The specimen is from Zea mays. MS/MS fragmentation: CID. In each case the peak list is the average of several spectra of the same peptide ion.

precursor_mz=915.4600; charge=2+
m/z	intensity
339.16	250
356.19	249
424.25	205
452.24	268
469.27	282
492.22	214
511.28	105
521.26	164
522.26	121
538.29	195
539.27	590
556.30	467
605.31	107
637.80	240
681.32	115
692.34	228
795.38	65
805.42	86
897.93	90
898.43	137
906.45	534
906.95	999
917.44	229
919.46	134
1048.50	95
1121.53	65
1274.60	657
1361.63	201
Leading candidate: QLNLSPEENLSLSEEK
Confidence: confident
Cleavages seen: 9 of 15
Order not shown by the fragments: Q1-N3, P6-E7, S13-K16
Fragment annotation:
492.22 → y4
605.31 → y5 +L
692.34 → y6 +S
805.42 → y7 +L
919.46 → y8 +N
1048.50 → y9 +E
1274.60 → y11 +PE
637.80 → y11 2+
1361.63 → y12 +S
681.32 → y12 2+
356.19 → b3 +QLN
469.27 → b4 +L
556.30 → b5 +S
339.16 → b3-NH3
452.24 → b4-NH3
538.29 → b5-H2O
539.27 → b5-NH3
1121.53 → b10-NH3
906.45 → p-H2O 2+
906.95 → p-H2O 2+ isotope